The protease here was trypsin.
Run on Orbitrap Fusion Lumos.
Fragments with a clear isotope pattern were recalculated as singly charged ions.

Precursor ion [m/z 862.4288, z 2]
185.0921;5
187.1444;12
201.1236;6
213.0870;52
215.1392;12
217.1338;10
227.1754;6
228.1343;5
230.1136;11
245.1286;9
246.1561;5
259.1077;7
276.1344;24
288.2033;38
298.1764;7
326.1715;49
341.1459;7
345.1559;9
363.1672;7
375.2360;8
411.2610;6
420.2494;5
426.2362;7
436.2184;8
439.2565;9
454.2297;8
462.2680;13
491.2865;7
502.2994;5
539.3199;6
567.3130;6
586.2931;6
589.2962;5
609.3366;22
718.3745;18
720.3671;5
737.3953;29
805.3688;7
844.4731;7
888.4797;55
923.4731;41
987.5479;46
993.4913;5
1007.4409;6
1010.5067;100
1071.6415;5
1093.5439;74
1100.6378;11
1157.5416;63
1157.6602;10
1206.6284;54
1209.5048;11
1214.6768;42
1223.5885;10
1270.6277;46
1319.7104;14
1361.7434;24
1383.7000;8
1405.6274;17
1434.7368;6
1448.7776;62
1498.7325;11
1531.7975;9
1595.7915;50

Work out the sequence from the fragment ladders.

For the precursor at m/z 862.4288 in charge state 2+, the neutral mass is 1722.843 Da.

The y ions, taken from the C-terminus, build up from water plus a proton (19.018):
y2 288.2033: +269.1855 = a gap, perhaps L/I + R
y3 375.2360: +87.0327 = S
y4 462.2680: +87.0320 = S
y5 609.3366: +147.0686 = F
y6 737.3953: +128.0587 = Q
y7 923.4731: +186.0778 = W
y8 1010.5067: +87.0336 = S
y9 1157.5416: +147.0349 = M(+15.99)
y10 1270.6277: +113.0861 = L/I
y11 1383.7000: +113.0723 = L/I
y12 1498.7325: +115.0325 = D
y13 1595.7915: +97.0590 = P
Interval from the last y ion to the full peptide (MH+): 128.06 = a gap, perhaps Q, or A + G

We read the b series from the N-terminus, starting from a proton (1.007):
b ion 341.1459: +340.1386 = an unread stretch
b ion 454.2297: +113.0838 = L/I
b ion 567.3130: +113.0833 = L/I

Combined: [gap 128.06]PDLLM(+15.99)SWQFSS[gap 269.1855]. These steps give only the mass of each gap. Any L could be I.

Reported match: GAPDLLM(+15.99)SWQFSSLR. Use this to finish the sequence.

Gap 128.06 -> GA (128.059)
Gap 269.1855 -> LR (269.185)
Peptide mass: 1722.840 Da (calculated).

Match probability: 0.99
Interpreted peaks: y2 = 288.2033 | y3 = 375.2360 | y4 = 462.2680 | y5 = 609.3366 | y6 = 737.3953 | y7 = 923.4731 | y8 = 1010.5067 | y9 = 1157.5416 | y10 = 1270.6277 | y11 = 1383.7000 | y12 = 1498.7325 | y13 = 1595.7915 | b4 = 341.1459 | b5 = 454.2297 | b6 = 567.3130 | y6-NH3 = 720.3671 | y9-CH4SO = 1093.5439 | y10-CH4SO = 1206.6284 | y11-CH4SO = 1319.7104 | y12-CH4SO = 1434.7368 | y13-CH4SO = 1531.7975 | b5-H2O = 436.2184 | a5 = 426.2362 | a6 = 539.3199 | int(PDL) = 326.1715 | int(QFS-H2O) = 345.1559 | int(QFS) = 363.1672 | int(PDLL) = 439.2565 | int(PDLLM(+15.99)) = 586.2931